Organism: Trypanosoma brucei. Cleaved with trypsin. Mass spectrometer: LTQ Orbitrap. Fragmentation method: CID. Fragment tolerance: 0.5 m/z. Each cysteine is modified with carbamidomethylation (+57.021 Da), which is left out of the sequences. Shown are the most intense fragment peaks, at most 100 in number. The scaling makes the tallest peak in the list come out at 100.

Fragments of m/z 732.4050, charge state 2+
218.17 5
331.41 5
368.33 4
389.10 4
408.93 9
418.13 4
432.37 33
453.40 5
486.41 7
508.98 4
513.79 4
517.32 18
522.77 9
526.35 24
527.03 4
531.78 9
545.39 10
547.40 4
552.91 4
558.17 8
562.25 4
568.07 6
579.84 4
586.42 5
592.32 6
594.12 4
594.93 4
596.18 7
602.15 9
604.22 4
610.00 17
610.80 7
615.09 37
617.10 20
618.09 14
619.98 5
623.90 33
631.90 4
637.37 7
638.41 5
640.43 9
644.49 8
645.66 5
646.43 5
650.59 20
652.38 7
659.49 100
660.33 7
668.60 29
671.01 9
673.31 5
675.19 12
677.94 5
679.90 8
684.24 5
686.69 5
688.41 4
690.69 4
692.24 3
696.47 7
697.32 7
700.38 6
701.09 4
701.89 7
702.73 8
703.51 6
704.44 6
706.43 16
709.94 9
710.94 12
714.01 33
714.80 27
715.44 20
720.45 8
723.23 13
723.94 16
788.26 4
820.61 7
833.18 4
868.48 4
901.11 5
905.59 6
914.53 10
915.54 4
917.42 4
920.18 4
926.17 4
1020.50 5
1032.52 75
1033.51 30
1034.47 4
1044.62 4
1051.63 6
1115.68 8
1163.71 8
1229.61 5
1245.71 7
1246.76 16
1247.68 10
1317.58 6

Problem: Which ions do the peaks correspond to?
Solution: 659.49: b12 2+, 1032.52: b9, 432.37: y4, 623.90: b11 2+, 1033.51: b9 13C, 526.35: y9 2+, 706.43: b6, 1246.76: b11, 723.23: p-H2O 2+, 1247.68: b11 13C, 914.53: y8, 640.43: y11 2+, 1115.68: b10-H2O, 644.49: y6, 820.61: b7, 1051.63: y9, 331.41: y3, 218.17: y2, 1229.61: b11-NH3, 915.54: y8 13C, 688.41: b6-H2O, 547.40: y5

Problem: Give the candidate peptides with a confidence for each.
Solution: ALVEHRNPDTLAK, 99%

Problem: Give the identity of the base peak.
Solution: The peak at m/z 659.49 belongs to b12 2+, i.e. the first 12 residues (ALVEHRNPDTLA), charge 2+.

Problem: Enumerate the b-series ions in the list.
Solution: b6, b7, b9, b11 and b12.

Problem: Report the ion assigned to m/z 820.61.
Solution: Peak at m/z 820.61, assigned b7: the first 7 residues (ALVEHRN), charge 1+.

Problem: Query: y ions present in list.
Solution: y2, y3, y4, y5, y6, y8, y9 and y11.